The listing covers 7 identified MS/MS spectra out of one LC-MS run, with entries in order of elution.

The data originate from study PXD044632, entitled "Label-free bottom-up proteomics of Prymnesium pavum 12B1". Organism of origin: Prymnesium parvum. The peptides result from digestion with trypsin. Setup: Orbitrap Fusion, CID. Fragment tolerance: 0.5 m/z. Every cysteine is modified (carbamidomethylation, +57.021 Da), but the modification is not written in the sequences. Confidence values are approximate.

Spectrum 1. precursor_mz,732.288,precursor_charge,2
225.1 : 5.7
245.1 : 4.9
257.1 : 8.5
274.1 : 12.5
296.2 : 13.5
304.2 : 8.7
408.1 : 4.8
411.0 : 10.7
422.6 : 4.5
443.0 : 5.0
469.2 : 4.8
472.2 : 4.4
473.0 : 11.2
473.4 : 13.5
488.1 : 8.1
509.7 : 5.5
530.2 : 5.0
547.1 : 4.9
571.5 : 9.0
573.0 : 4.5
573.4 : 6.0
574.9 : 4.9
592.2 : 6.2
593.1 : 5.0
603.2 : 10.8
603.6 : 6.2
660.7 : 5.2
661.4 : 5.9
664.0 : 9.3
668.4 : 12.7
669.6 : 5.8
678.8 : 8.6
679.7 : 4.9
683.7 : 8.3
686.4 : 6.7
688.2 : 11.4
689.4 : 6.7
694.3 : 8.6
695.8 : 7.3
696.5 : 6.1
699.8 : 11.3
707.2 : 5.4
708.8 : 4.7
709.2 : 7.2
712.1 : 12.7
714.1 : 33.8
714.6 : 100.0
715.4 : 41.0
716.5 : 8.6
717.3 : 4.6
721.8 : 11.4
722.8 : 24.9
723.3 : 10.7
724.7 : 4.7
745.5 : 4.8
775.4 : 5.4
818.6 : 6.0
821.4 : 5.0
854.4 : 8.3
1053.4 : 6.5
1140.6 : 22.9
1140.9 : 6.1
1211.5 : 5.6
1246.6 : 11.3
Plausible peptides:
1) CYSCTAESGETAK, 90%
Modified residues: only the fixed ones | Elemental formula: C57H90N16O25S2 | Backbone bonds with an ion: 3 of 12 | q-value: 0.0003
Assigned peaks:
296.2,a(2)
411.0,b(3)
723.3,precursor-H2O++
775.4,y(8)-NH3
854.4,b(7)-H2O
1053.4,y(10)
1140.6,y(11)
1246.6,b(11)

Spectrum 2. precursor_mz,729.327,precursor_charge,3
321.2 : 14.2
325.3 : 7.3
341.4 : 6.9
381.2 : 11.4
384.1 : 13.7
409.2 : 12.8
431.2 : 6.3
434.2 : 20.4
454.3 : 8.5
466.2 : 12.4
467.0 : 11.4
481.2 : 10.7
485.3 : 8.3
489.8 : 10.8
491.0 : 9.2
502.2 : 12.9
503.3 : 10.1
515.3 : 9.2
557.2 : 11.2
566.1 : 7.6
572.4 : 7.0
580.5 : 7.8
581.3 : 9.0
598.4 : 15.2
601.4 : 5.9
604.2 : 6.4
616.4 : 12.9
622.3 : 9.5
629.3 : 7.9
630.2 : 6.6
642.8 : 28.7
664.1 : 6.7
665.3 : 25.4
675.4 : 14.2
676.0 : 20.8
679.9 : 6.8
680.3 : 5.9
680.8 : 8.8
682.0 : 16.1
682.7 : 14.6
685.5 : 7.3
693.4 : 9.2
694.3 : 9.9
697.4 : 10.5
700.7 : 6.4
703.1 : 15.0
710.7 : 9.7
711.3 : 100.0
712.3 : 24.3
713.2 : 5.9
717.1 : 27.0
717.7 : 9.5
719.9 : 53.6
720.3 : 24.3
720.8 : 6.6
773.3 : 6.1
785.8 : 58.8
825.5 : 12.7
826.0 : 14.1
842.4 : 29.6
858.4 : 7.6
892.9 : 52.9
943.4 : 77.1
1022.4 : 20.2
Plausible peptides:
1) AASATTINGDGNHPDAAASAMDK, 99%
Modified residues: none | Elemental formula: C87H140N28O36S | Backbone bonds with an ion: 9 of 22 | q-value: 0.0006
Assigned peaks:
485.3,b(6)-H2O
557.2,y(11)++
598.4,b(7)-H2O
604.2,y(6)-H2O
616.4,b(7)
622.3,y(6)
642.8,y(13)++
675.4,y(7)-H2O
693.4,y(7)
719.9,y(15)-H2O++
785.8,y(16)++
842.4,y(17)++
892.9,y(18)++
943.4,y(19)++
1022.4,y(21)++

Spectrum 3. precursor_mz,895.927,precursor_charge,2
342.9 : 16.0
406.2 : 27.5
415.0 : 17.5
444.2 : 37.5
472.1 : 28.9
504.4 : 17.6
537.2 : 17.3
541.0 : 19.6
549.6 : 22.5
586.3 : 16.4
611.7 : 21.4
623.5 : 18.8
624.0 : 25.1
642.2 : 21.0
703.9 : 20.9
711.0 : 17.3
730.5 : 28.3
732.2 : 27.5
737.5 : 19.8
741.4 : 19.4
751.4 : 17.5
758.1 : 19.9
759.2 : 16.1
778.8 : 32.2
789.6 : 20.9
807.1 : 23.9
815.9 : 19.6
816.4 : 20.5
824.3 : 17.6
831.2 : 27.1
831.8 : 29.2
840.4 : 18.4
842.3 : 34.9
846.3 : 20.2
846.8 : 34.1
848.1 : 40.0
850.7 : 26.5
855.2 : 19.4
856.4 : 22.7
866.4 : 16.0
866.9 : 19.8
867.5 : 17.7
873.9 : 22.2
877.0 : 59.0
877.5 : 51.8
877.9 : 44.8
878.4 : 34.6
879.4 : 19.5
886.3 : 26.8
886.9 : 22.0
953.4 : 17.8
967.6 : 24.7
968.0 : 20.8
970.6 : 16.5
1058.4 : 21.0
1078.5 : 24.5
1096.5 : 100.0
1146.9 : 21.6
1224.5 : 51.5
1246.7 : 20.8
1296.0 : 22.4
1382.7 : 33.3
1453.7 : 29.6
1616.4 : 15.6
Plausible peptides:
1) YASSSAKEESTLQAYR, 99%
Modified residues: none | Elemental formula: C76H119N21O29 | Backbone bonds with an ion: 9 of 15 | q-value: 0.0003
Assigned peaks:
537.2,y(4)
751.4,y(6)
778.8,y(14)++
824.3,b(8)
886.9,precursor-H2O++
953.4,b(9)
967.6,y(8)
1078.5,y(9)-H2O
1096.5,y(9)
1224.5,y(10)
1382.7,y(12)
1453.7,b(14)

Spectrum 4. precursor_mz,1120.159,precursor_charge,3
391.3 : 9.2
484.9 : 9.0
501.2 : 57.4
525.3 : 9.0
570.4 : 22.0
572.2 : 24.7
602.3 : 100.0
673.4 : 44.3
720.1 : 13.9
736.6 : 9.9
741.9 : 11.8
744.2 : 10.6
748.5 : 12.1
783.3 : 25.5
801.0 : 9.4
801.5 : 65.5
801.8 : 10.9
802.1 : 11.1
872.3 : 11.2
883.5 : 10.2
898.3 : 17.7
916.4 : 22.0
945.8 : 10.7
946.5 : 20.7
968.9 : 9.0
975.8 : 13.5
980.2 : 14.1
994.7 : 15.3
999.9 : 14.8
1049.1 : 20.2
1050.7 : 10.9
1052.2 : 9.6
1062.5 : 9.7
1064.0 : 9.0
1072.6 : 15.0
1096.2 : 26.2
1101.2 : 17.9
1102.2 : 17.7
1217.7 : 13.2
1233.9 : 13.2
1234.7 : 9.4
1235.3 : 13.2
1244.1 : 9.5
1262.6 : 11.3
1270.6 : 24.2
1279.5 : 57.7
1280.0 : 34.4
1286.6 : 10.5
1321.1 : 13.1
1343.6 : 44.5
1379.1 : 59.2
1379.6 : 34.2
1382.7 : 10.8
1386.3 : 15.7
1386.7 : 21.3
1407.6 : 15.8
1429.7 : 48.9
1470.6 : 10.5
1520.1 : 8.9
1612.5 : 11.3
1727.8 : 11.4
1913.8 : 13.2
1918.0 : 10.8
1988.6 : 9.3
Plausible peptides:
1) ATGDPQPGGGESESSLAADDAQSSEAAAGAATPADAK, 90%
Modified residues: none | Elemental formula: C134H212N40O61 | Backbone bonds with an ion: 11 of 36 | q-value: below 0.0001
Assigned peaks:
391.3,b(9)++
501.2,y(5)
570.4,b(6)
602.3,y(6)
673.4,y(7)
801.5,y(9)
1235.3,b(27)-H2O++
1244.1,b(27)++
1270.6,b(14)
1279.5,b(28)++
1343.6,b(30)++
1379.1,b(31)++
1386.3,y(31)-H2O++
1429.7,b(32)++
1470.6,b(16)
1727.8,b(19)
1913.8,b(21)

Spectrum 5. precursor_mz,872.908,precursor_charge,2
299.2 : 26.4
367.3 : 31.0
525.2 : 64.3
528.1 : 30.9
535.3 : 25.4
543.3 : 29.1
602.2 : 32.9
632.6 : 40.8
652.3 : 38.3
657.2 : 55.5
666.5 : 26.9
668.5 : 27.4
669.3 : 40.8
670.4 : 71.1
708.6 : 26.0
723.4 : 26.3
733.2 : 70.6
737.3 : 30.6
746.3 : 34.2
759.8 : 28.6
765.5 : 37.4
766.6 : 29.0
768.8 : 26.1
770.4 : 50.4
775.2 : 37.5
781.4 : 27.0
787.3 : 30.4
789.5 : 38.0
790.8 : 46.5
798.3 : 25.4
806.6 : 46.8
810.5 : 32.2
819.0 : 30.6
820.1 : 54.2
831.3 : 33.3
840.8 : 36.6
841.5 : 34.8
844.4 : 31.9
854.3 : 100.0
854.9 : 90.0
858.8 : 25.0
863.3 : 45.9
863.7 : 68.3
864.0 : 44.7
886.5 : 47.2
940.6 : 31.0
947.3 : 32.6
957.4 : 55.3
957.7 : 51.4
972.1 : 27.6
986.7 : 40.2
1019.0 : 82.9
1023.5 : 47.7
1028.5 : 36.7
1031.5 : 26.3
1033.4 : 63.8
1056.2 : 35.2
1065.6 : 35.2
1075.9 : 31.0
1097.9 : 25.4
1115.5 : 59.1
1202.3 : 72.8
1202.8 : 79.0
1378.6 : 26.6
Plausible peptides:
1) MPNSISSAAYQVEYGK, 90%
Modified residues: none | Elemental formula: C76H117N19O26S | Backbone bonds with an ion: 7 of 15 | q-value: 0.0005
Assigned peaks:
367.3,y(3)
525.2,b(5)-H2O
543.3,b(5)
723.4,y(6)
863.7,precursor-H2O++
886.5,y(7)
957.4,y(8)
1028.5,y(9)
1115.5,y(10)
1202.8,y(11)
1378.6,b(13)

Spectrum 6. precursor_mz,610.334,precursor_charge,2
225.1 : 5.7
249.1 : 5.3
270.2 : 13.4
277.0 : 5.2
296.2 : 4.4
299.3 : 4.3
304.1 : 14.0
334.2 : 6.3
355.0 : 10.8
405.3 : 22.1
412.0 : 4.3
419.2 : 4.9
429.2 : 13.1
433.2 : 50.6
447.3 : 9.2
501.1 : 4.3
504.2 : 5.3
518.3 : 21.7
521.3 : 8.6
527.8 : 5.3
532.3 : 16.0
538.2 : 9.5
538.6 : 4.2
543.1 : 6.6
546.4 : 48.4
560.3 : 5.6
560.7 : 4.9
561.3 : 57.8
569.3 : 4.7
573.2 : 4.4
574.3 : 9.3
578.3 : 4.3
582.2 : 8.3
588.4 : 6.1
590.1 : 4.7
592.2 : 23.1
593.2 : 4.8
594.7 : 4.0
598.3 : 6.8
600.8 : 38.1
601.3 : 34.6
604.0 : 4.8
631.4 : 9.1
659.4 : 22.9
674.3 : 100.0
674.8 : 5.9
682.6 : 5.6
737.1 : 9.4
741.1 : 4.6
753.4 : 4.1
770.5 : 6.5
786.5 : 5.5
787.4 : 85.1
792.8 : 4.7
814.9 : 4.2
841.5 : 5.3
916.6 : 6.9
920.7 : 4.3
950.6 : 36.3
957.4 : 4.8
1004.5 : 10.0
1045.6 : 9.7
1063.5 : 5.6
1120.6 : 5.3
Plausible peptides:
1) VGLYILQEER, 99%
Modified residues: none | Elemental formula: C55H90N14O17 | Backbone bonds with an ion: 7 of 9 | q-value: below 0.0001
Assigned peaks:
270.2,b(3)
304.1,y(2)
405.3,a(4)
433.2,y(3) or b(4)
518.3,a(5)
532.3,y(8)++
546.4,b(5)
561.3,y(4)
600.8,precursor-H2O++
631.4,a(6)
659.4,b(6)
674.3,y(5)
787.4,y(6)
916.6,b(8)
950.6,y(7)
1045.6,b(9) or y(8)-H2O
1063.5,y(8)
1120.6,y(9)

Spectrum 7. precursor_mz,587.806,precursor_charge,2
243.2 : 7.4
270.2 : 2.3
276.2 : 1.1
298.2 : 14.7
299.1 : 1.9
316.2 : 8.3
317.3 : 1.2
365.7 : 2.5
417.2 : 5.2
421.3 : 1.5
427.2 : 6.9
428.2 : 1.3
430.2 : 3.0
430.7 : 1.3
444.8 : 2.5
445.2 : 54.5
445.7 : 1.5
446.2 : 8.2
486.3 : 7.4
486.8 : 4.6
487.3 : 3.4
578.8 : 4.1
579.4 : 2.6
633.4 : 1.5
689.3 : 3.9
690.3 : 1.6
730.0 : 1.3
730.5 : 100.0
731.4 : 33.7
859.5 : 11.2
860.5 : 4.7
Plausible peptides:
1) DSLEPFPLTR, 99%
Modified residues: none | Elemental formula: C53H83N13O17 | Backbone bonds with an ion: 5 of 9 | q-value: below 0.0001
Assigned peaks:
276.2,y(2)
298.2,b(3)-H2O
316.2,b(3)
365.7,y(6)++
417.2,a(4)
427.2,b(4)-H2O
428.2,b(4)-H2O iso1
430.2,y(7)++
445.2,b(4)
486.3,y(4)
486.8,y(8)++
578.8,precursor-H2O++
689.3,b(6)
690.3,b(6) iso1
730.5,y(6)
731.4,y(6) iso1
859.5,y(7)
860.5,y(7) iso1